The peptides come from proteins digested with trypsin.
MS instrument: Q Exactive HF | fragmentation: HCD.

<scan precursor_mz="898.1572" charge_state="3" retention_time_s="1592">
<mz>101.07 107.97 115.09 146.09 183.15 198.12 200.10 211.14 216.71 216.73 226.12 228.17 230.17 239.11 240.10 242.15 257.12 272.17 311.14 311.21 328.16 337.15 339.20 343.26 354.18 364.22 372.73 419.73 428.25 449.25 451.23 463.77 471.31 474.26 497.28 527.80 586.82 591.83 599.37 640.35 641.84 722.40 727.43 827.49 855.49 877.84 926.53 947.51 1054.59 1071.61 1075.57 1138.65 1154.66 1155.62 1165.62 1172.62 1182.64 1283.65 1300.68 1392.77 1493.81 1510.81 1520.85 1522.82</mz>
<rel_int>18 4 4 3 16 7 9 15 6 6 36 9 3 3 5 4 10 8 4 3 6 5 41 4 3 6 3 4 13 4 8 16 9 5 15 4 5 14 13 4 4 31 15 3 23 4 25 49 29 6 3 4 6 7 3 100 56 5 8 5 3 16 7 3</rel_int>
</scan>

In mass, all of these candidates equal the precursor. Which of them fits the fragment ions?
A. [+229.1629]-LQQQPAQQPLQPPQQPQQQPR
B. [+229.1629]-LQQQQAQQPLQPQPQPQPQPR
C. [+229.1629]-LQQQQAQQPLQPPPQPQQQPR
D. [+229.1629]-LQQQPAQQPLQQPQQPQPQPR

B ([+229.1629]-LQQQQAQQPLQPQPQPQPQPR). Counting the matched b and y ions gives 5 for A, 20 for B, 16 for C and 8 for D.

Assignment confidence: 0.99
Ion assignments: 101.07 immonium Q | 183.15 PL-CO internal | 198.12 QP-CO internal | 200.10 QA internal | 211.14 PL internal | 226.12 QP internal | 230.17 cleaved tag | 242.15 LQ internal | 257.12 QQ internal | 272.17 y2 | 328.16 QQA internal | 339.20 QPL internal | 343.26 b1 | 354.18 QQP internal | 451.23 QPQP internal | 471.31 b2 | 474.26 y8²⁺ | 497.28 y4 | 586.82 y10²⁺ | 599.37 b3 | 722.40 y6 | 727.43 b4 | 827.49 a5 | 855.49 b5 | 926.53 b6 | 947.51 y8 | 1054.59 b7 | 1075.57 y9 | 1165.62 b8-NH3 | 1172.62 y10 | 1182.64 b8 | 1283.65 y11-NH3 | 1300.68 y11 | 1392.77 b10 | 1510.81 y13 | 1520.85 b11